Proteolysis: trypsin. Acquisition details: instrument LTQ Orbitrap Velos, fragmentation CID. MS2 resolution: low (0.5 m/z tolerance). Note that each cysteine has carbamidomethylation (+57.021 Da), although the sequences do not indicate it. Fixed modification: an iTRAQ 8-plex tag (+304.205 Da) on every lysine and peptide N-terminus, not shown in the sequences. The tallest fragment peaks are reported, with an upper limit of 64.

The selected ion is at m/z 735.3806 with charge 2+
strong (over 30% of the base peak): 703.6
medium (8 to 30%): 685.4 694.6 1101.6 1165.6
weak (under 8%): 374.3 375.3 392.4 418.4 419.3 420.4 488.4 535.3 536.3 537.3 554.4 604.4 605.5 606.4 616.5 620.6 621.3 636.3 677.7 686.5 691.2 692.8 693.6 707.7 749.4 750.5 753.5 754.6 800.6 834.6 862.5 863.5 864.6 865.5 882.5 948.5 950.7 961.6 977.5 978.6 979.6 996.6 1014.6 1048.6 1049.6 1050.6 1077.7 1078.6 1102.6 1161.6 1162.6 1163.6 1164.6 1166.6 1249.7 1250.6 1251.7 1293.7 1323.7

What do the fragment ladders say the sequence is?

The precursor m/z of 735.3806 at charge 2+ translates to a neutral mass of 1468.747 Da.

The y series is read from the C-terminus and starts from water plus a proton (19.018):
y 749.4: +730.4 = a gap that this step does not resolve
y 977.5: +228.1 = possibly D + L/I, or E + V, or M + P, or N + N
y 1078.6: +101.1 = T
Whole peptide (MH+) minus the last y ion: 391.2 = S with the terminal +304.21

b series, N-terminal residue first, counted from a proton (1.007):
b1 392.4: +391.4 = S with the terminal +304.21
b3 606.4: +214.0 = possibly D + V, or L/I + T
b5 834.6: +228.2 = possibly D + L/I, or E + V, or M + P, or N + N
b6 948.5: +113.9 = N
b7 1077.7: +129.2 = E
Taking water and the last b ion from MH+ leaves 374.0 = a gap that this step does not resolve

Between the cleavages of b 606.4 and y 977.5, by the precursor mass: 113.1 = L/I
Between the cleavages of b 606.4 and y 749.4, by the precursor mass: 115.0 = D
Between the cleavages of b 834.6 and y 749.4, by the precursor mass: 113.2 = L/I

These steps get as far as STLDLNE(374.0 Da), leaving the gaps open. L stands for leucine or isoleucine, which have the same mass.

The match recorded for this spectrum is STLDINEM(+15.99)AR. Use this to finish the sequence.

374.0 = M(+15.99)AR (calculated 374.174)
Calculated mass 1468.750 Da; observed 1468.747 Da.

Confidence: near certain, 99%
Peak assignments: b1 = 392.4 | b3 = 606.4 | b4-H2O = 703.6 | y6 = 749.4 | y6 isotope = 750.5 | b5 = 834.6 | b6 = 948.5 | y8 = 977.5 | b7 = 1077.7 | y9 = 1078.6